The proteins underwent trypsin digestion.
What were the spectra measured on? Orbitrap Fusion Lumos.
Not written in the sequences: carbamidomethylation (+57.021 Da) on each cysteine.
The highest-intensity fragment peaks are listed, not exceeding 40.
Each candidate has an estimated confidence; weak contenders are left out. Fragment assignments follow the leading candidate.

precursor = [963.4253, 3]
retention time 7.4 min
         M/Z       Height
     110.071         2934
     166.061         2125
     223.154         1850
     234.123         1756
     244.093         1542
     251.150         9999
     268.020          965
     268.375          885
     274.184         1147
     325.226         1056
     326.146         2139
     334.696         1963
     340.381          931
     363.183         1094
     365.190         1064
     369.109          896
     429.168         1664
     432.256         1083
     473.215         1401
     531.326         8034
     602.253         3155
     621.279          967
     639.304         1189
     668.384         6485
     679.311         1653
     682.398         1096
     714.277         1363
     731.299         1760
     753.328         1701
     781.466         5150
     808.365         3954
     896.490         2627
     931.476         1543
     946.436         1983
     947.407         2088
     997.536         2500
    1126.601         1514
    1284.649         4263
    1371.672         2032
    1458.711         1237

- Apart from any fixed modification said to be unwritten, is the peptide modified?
  No, none.

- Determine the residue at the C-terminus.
  Valine, i.e. V.

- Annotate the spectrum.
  [(274.18, "y2 +RV"), (531.33, "y5 +GSL"), (668.38, "y6 +H"), (334.70, "y6 2+"), (781.47, "y7 +L"), (896.49, "y8 +D"), (997.54, "y9 +T"), (1126.60, "y10 +E"), (1284.65, "y12 +GT"), (1371.67, "y13 +S"), (1458.71, "y14 +S"), (251.15, "b2 +LH"), (365.19, "b3 +N"), (679.31, "b6 +ENA"), (808.37, "b7 +E"), (223.15, "a2"), (244.09, "internal NE"), (429.17, "internal NENA"), (110.07, "immonium H")]

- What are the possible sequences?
  LHNENAEMDSDSSSSGTETDLHGSLRV, very strong